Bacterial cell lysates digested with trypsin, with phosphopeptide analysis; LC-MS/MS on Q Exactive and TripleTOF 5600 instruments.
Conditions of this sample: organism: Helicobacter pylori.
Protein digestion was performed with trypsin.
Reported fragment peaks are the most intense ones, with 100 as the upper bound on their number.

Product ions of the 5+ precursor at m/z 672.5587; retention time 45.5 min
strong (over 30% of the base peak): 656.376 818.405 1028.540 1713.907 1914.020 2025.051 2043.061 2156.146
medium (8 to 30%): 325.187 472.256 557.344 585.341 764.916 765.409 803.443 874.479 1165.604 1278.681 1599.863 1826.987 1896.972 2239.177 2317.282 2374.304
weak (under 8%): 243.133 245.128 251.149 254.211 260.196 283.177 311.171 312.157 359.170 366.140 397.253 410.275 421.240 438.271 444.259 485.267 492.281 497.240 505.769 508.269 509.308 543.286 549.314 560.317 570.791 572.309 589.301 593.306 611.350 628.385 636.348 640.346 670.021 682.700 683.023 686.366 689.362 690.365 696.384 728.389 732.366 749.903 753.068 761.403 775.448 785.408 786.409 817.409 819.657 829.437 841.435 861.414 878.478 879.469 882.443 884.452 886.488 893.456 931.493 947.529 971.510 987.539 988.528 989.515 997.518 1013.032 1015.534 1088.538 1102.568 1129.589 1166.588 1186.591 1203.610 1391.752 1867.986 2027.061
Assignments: {"y2 +LK": 260.196, "y3 +H": 397.253, "y4 +Y": 560.317, "y5 +E": 689.362, "y6 +E": 818.405, "y7 +I": 931.493, "y7+++": 311.171, "y8 +P": 1028.540, "y9 +H": 1165.604, "y10 +L": 1278.681, "y11 +L": 1391.752, "y11++": 696.384, "y12++ +H": 764.916, "y13 +A": 1599.863, "y14 +N": 1713.907, "y15 +I": 1826.987, "y16 +S": 1914.020, "y17 +E": 2043.061, "y18 +I": 2156.146, "y19+++ +T": 753.068, "b2 +FP": 245.128, "b3 +N": 359.170, "b4 +L": 472.256, "b5 +L": 585.341, "b6 +A": 656.376, "b7 +F": 803.443, "b8 +A": 874.479, "b9 +N": 988.528, "b10 +N": 1102.568, "b11 +T": 1203.610, "y4-NH3": 543.286, "y8-H2O++": 505.769, "y16-NH3": 1896.972, "y17-H2O": 2025.051, "y17-H2O++": 1013.032, "y19-H2O": 2239.177, "b7-NH3": 786.409, "b11-NH3": 1186.591, "a4": 444.259, "a5": 557.344, "a6": 628.385, "a7": 775.448, "internal-IE": 243.133, "internal-HL": 251.149, "internal-PNL": 325.187, "internal-PNLL": 438.271, "internal-PNLLA": 509.308}
Shortlist: {"FPNLLAFANNTIESINAHLLHPIEEYHLK": "high"}
Modified residues: none; Monoisotopic mass: 3357.7510 Da; Precursor error: +1.8 ppm; Cleavages seen: 26 of 28; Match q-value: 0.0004; Neutral mass: 3357.757 Da; Order not fixed by the main ion series: F1-P2, L28-K29